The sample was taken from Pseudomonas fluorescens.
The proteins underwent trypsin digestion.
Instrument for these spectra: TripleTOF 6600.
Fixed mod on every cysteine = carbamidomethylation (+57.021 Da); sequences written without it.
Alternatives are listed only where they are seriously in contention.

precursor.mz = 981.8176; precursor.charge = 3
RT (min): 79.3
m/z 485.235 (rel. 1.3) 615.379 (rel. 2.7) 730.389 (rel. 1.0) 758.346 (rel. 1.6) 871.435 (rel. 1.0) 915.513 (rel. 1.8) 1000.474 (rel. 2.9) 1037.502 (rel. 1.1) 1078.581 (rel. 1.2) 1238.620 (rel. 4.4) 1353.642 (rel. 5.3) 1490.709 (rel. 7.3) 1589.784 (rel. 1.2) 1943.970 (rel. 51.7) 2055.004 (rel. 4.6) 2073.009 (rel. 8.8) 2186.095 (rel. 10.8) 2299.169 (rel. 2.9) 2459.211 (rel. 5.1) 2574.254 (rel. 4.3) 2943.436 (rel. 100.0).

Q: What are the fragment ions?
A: [(2943.436, "prec"), (1943.970, "y17"), (2186.095, "y19"), (2073.009, "y18"), (1490.709, "y12"), (1353.642, "y11"), (2459.211, "y21"), (2055.004, "y18-H2O"), (1238.620, "y10"), (2574.254, "y22"), (2299.169, "y20"), (1000.474, "b9"), (615.379, "y5"), (915.513, "y8"), (758.346, "b7"), (485.235, "b5"), (1078.581, "y9"), (1589.784, "y13"), (871.435, "b8")]

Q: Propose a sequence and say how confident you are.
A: LGAQDCLLEPGSLVHDCYGKDVIVER (prob. 0.99)

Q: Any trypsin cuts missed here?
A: n = 1; after K20.